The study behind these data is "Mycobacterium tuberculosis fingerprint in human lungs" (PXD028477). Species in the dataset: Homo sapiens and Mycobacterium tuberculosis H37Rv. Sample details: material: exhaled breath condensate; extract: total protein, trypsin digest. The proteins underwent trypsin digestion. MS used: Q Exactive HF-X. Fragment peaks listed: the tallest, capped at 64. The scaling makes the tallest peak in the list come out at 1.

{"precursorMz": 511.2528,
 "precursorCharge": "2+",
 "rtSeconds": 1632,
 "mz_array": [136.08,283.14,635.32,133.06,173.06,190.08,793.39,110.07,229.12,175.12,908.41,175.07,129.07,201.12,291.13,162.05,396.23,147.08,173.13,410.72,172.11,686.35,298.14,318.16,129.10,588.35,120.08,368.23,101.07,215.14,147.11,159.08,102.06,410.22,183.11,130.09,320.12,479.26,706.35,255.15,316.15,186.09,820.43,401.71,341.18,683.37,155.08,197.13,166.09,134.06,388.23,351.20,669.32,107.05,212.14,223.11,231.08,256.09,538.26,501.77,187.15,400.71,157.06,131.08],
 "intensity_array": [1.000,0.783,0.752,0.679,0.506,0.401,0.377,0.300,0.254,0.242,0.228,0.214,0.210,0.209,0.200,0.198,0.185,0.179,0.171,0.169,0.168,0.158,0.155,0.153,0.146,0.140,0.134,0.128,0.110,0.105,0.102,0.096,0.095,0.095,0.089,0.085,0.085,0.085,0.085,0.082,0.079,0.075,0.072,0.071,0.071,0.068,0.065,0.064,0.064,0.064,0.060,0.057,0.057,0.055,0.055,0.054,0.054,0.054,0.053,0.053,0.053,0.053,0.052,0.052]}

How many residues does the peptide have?
It has 9 residues.

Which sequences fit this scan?
LDSAPFTDR 0.99

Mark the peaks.
175.12 y1, 538.26 y4, 635.32 y5, 318.16 y5++, 706.35 y6, 793.39 y7, 908.41 y8, 229.12 b2, 316.15 b3, 298.14 b3-H2O, 201.12 a2, 120.08 immonium F

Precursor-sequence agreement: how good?
The computed m/z is 511.2511; the error is therefore +3.3 ppm.

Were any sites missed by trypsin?
The peptide contains none.